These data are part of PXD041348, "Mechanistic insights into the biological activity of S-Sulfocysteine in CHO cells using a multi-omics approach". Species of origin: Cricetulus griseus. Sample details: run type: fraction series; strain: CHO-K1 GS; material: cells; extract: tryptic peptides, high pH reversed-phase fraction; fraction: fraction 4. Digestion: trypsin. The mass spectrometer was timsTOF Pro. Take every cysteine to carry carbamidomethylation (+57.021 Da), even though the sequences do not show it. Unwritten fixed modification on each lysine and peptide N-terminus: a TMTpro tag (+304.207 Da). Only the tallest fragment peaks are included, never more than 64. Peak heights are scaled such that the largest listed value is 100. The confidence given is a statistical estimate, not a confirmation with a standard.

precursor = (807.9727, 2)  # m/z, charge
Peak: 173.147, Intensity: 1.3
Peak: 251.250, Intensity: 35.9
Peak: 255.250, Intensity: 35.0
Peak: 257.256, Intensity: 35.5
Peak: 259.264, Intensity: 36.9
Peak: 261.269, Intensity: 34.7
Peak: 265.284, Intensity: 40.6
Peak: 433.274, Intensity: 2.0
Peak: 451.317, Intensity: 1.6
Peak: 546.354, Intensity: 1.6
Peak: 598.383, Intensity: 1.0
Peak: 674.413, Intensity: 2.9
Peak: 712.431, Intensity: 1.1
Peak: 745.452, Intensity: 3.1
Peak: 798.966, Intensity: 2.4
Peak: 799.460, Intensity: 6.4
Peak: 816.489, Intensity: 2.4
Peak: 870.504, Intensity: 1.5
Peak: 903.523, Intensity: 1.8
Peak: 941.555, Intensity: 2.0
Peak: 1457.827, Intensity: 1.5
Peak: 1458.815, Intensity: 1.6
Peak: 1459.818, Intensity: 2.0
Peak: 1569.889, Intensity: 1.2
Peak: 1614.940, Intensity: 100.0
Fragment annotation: [(451.317, "y1 +K"), (598.383, "y2 +F"), (712.431, "y3 +N"), (799.460, "y4 +S"), (870.504, "y5 +A"), (941.555, "y6 +A"), (433.274, "b1 +Q"), (546.354, "b2 +L"), (674.413, "b3 +Q"), (745.452, "b4 +A"), (816.489, "b5 +A"), (903.523, "b6 +S"), (798.966, "p-H2O^2+"), (1614.940, "p")]
Candidates: {"QLQAASNFK": "90%"}
Modified residues: only the fixed ones | Precursor error: -4.8 ppm | Backbone bonds with an ion: 8 of 8 | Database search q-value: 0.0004 | Specificity: one end was not made by the enzyme | Order not shown by the fragments: none